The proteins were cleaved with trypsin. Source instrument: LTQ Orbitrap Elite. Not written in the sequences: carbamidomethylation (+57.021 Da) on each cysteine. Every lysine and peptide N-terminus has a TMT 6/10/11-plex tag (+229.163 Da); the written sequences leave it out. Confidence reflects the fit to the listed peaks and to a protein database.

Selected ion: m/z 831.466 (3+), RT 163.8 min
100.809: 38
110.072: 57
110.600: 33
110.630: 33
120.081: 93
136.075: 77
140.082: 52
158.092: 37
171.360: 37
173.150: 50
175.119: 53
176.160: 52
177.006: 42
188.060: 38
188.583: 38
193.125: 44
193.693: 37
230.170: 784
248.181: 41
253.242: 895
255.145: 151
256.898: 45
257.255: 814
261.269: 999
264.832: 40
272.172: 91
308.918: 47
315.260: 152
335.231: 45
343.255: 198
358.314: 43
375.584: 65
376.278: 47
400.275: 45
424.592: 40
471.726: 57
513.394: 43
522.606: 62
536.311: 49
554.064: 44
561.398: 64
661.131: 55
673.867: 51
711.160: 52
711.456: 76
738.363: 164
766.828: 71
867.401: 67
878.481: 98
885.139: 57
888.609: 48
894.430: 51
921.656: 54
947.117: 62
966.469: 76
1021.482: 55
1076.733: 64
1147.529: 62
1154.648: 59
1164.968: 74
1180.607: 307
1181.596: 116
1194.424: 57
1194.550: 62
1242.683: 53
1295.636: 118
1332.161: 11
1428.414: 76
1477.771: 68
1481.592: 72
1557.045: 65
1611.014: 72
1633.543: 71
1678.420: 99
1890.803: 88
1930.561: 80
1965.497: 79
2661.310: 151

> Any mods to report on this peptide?
No modification to report.

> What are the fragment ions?
175.12 (y1); 272.17 (y2); 738.36 (y6); 867.40 (y7); 966.47 (y8); 1180.61 (y10); 1295.64 (y11); 343.26 (b1); 400.28 (b2); 711.46 (b5); 158.09 (y1-NH3); 255.15 (y2-NH3); 315.26 (a1); 136.08 (Imm-Y); 230.17 (cleaved tag)

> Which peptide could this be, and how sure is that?
IGPITEKDTLVEYAMTPR
Estimated probability: 99%

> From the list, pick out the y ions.
y1, y2, y6, y7, y8, y10 and y11.